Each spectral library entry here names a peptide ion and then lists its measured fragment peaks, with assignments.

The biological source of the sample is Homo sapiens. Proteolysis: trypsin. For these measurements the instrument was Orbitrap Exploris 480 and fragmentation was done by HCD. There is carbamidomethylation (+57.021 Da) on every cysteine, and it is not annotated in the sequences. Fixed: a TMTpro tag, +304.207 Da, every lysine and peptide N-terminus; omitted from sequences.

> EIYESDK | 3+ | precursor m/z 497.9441
110.071, 792
115.050, 154
119.049, 540
120.081, 274
136.076, 10000 <imm Y>
147.044, 195
157.061, 554
171.076, 214
173.149, 186
175.071, 365 <internal SD-CO>
175.119, 344
181.061, 164
189.087, 102
194.647, 265
199.071, 253
203.066, 260 <internal SD>
224.103, 101
226.164, 109 <y1++>
230.170, 1261
230.663, 103
248.194, 143
265.118, 285 <internal YE-CO>
276.087, 105
283.677, 139 <y2++>
293.113, 351 <internal YE>
305.214, 1340 <whole tag>
321.209, 129
323.225, 258
366.539, 136
376.252, 244
388.288, 700
406.262, 875 <a1+>
420.241, 229
433.253, 305
434.257, 6738 <b1+>
450.317, 219
451.320, 3438 <y1+>
461.304, 125
494.772, 274
501.335, 106
508.341, 275
519.346, 1384 <a2+>
523.320, 180
529.330, 155 <b2-H2O+>
546.335, 226
547.341, 5703 <b2+>
566.347, 1505 <y2+>
634.373, 128
635.370, 128 <y3-H2O+>
653.379, 1639 <y3+>
668.926, 121
669.427, 123
669.929, 140
682.409, 597 <a3+>
709.401, 104
710.404, 1855 <b3+>
764.411, 375 <y4-H2O+>
782.422, 336 <y4+>
811.455, 125 <a4+>
839.447, 339 <b4+>
1178.715, 201
1180.721, 163
1182.732, 220
1184.730, 152
Probability: 99%

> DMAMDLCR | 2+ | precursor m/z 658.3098
110.071, 3515
112.051, 835
112.087, 1698 <imm R-NH3>
115.087, 720
116.071, 904
120.081, 1026
136.062, 761
136.076, 1758
138.055, 584
152.057, 670
158.092, 2027 <y1-NH3+>
175.119, 8657 <y1+>
195.113, 638
203.060, 657
203.085, 599
227.103, 822
230.170, 3816
247.075, 762
248.194, 578
275.117, 608
305.215, 2730 <whole tag>
318.124, 2820 <y2-NH3+>
321.209, 2269
323.226, 1051
335.149, 927 <y2+>
336.220, 1813
357.225, 690
388.288, 1640
394.751, 1511
415.176, 724
418.298, 916
420.241, 2257 <b1+>
431.207, 766 <y3-NH3+>
448.234, 10000 <y3+>
449.152, 586 <internal MAMD>
451.320, 2739
494.790, 801
504.309, 611
512.228, 1120
529.254, 1432
543.358, 706
547.342, 717
551.282, 1155 <b2+>
563.260, 759 <y4+>
622.319, 2469 <b3+>
660.296, 1019
765.340, 612 <y6+>
788.496, 773
868.386, 3111 <b5+>
886.393, 1209
896.378, 6400 <y7+>
960.578, 624
983.444, 943
984.448, 1099
1086.453, 628
1141.463, 1002
1142.467, 1293
1143.471, 1957
1158.482, 3034
1159.489, 4907
1159.618, 591
1160.494, 7114
1160.620, 963
1161.630, 2346
Probability: 99%

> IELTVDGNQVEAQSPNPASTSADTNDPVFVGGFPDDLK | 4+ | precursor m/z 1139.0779
120.081, 2771 <imm F>
152.057, 429
169.097, 412 <internal PA>
169.133, 1672 <internal PV-CO>
185.092, 671 <internal SP>
197.128, 1499 <internal PV>
198.087, 434 <internal QS-H2O>
199.071, 530
200.103, 452 <internal AQ>
212.103, 2030 <internal PN>
213.087, 791 <internal DP>
216.098, 650 <internal QS>
219.149, 531
229.118, 595 <internal VE>
230.170, 1055
256.129, 519 <internal PAS>
287.098, 545 <internal DGN>
287.135, 446 <internal AQS>
305.214, 770 <whole tag>
328.114, 1329 <internal PDD>
344.197, 958 <internal PVF>
372.234, 666
380.193, 704 <internal PNPA>
381.240, 493
398.131, 547
415.157, 538 <internal DGNQ>
418.298, 1932 <b1+>
421.769, 1042
446.259, 2354 <y5++>
451.320, 4463 <y1+>
467.225, 496 <internal PNPAS>
547.341, 1890 <b2+>
564.404, 3242 <y2+>
573.821, 498
628.844, 594
629.340, 742
630.273, 603
637.849, 4036
660.425, 2930 <b3+>
678.873, 426
679.430, 2493 <y3+>
687.383, 919
743.463, 1364 <b4-H2O+>
761.473, 3704 <b4+>
794.457, 1201 <y4+>
842.531, 1383 <b5-H2O+>
860.541, 3125 <b5+>
891.510, 10000 <y5+>
960.389, 1153
975.568, 3127 <b6+>
1032.590, 1266 <b7+>
1038.579, 782 <y6+>
1095.601, 1097 <y7+>
1146.633, 1656 <b8+>
1152.622, 4246 <y8+>
1171.489, 744
1251.691, 966 <y9+>
1274.691, 1689 <b9+>
1373.760, 1211 <b10+>
1398.758, 601 <y10+>
1502.802, 1028 <b11+>
1573.839, 547 <b12+>
1594.880, 487 <y12+>
1701.899, 447 <b13+>
Probability: 99%

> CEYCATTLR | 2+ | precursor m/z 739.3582
110.071, 3377
111.044, 1072
112.051, 4074
112.087, 1319 <imm R-NH3>
136.062, 5831
136.076, 1985 <imm Y>
138.055, 2246
144.066, 1890
152.057, 5962
155.107, 1054
158.093, 1824 <y1-NH3+>
172.133, 949
173.117, 1114
173.150, 1130
175.119, 10000 <y1+>
181.097, 1033
185.092, 1210
186.076, 2096
187.144, 876
204.087, 1258
230.170, 7953
248.194, 1069
271.177, 954 <y2-NH3+>
272.172, 1097
274.092, 1190
274.187, 6457
288.203, 891 <y2+>
305.214, 4205 <whole tag>
312.050, 1489
348.256, 1066
374.236, 1195
388.288, 2021
389.251, 883 <y3+>
392.247, 1305
418.298, 1597
419.259, 1083
451.320, 2428
452.283, 1351
561.331, 2050 <y5+>
594.289, 2617 <b2+>
693.297, 2229
706.899, 1873
721.365, 870 <y6+>
730.877, 1698
757.351, 2293 <b3+>
763.409, 1538
780.419, 1449
884.431, 1962 <y7+>
917.383, 1083 <b4+>
1013.473, 1200 <y8+>
1248.548, 990
1256.669, 1174
1257.680, 1341
1278.568, 1156
1279.571, 1361
1303.570, 1030
1304.568, 1908
1305.564, 2849
1320.581, 4762
1321.579, 5352
1322.590, 8885
1323.592, 9635
1352.585, 884
1403.705, 1675
Probability: 99%

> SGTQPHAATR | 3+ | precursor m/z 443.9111
110.071, 4226 <imm H>
112.051, 891
112.087, 911 <imm R-NH3>
113.071, 414
114.091, 719
115.089, 693
116.071, 545
120.069, 1307
136.062, 2573
141.066, 719
145.060, 924
150.099, 515
151.096, 501
158.092, 1602 <y1-NH3+>
166.061, 1392
175.119, 5298 <y1+>
181.109, 428 <internal HA-CO>
207.124, 2290 <internal PH-CO>
209.103, 1652 <internal HA>
221.095, 756
230.170, 1259
235.119, 4099 <internal PH>
252.659, 1583
259.140, 1160 <y2-NH3+>
261.664, 510
266.656, 2126
275.169, 1481
276.167, 959 <y2+>
278.154, 4746 <y5++>
305.215, 1229 <whole tag>
306.156, 920 <internal PHA>
308.136, 418
319.073, 674
326.680, 1379 <y6++>
330.685, 641
347.204, 2688 <y3+>
359.029, 446
364.252, 521 <a1+>
377.194, 626 <internal PHAA>
382.197, 578 <y7-NH3++>
392.247, 2024 <b1+>
401.215, 565 <y4-NH3+>
418.241, 9731 <y4+>
449.268, 4407 <b2+>
506.290, 1322
522.321, 2133 <a3+>
532.305, 2903 <b3-H2O+>
538.273, 788 <y5-NH3+>
549.332, 512
550.316, 5127 <b3+>
555.300, 4900 <y5+>
567.342, 1564
617.321, 670
634.344, 627 <y6-H2O+>
635.324, 686 <y6-NH3+>
650.380, 1235 <a4+>
652.353, 10000 <y6+>
660.364, 526 <b4-H2O+>
678.374, 3933 <b4+>
763.384, 1242 <y7-NH3+>
780.413, 544 <y7+>
921.457, 466 <y9-NH3+>
938.480, 1282 <y9+>
1025.515, 878
Probability: 99%

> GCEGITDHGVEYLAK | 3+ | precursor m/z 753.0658
110.071, 2872 <imm H>
136.062, 333
136.076, 532 <imm Y>
149.974, 382
150.085, 369
152.056, 518
158.092, 472
159.091, 377
170.060, 354
175.119, 3502
212.103, 413
230.170, 2422
257.161, 446
305.214, 1216 <whole tag>
388.288, 525
402.725, 396
404.282, 353
433.273, 829
434.256, 330
451.319, 1868 <y1+>
501.265, 553
510.269, 417
522.356, 788 <y2+>
532.341, 336
536.318, 761
548.300, 670
553.345, 372
562.315, 884
562.351, 399
573.780, 372
580.360, 324
587.777, 483 <b8++>
603.378, 579
616.288, 1102 <b9++>
635.440, 379 <y3+>
661.384, 1209
665.823, 330 <b10++>
667.394, 465
675.399, 861
701.430, 1258
708.330, 688 <b4+>
730.343, 526 <b11++>
798.503, 380 <y4+>
804.441, 1156
821.413, 392 <b5+>
830.472, 379
927.546, 363 <y5+>
932.502, 373
943.558, 1028
1001.521, 672
1019.534, 641
1037.488, 1008 <b7+>
1072.599, 725
1132.615, 395
1275.701, 1124
1330.720, 734
1331.721, 898
1332.724, 1708
1347.739, 4044
1348.742, 5771
1349.746, 10000
1376.738, 414
1377.742, 563
1378.744, 657
Probability: 99%